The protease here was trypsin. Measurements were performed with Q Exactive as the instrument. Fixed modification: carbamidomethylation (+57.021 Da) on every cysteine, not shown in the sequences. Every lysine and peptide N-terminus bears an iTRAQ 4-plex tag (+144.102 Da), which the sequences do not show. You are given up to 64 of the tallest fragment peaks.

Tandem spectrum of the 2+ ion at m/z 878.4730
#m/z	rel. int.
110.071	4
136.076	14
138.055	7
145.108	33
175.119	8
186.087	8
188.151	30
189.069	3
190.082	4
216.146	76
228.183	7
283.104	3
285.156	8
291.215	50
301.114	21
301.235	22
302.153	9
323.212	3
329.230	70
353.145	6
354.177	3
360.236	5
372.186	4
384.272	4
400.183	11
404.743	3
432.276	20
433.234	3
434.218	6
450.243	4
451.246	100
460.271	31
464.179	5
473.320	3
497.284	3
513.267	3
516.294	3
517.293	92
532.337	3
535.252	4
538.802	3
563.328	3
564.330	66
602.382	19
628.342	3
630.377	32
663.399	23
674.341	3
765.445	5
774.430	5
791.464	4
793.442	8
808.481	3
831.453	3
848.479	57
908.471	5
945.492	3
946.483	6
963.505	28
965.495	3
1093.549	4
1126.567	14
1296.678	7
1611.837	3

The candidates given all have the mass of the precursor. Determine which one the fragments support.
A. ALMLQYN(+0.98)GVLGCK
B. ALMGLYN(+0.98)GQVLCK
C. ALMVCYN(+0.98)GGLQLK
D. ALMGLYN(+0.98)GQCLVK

The answer is B.

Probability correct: 99%
Annotation:
Imm-Y: 136.076
whole tag: 145.108
int(GQ): 186.087
a1: 188.151
int(MG): 189.069
b1: 216.146
int(GQV): 285.156
y1: 291.215
int(N(+0.98)GQ): 301.114
a2: 301.235
int(LMG): 302.153
b2: 329.230
int(N(+0.98)GQV): 400.183
a3: 432.276
y2-H2O: 433.234
y2-NH3: 434.218
y2: 451.246
b3: 460.271
int(YN(+0.98)GQ): 464.179
b4: 517.293
y3: 564.330
a5: 602.382
b5: 630.377
y4: 663.399
a6: 765.445
y5-NH3: 774.430
y5: 791.464
b6: 793.442
y6-NH3: 831.453
y6: 848.479
b7: 908.471
y7-NH3: 946.483
y7: 963.505
b8: 965.495
b9: 1093.549
y8: 1126.567
y10: 1296.678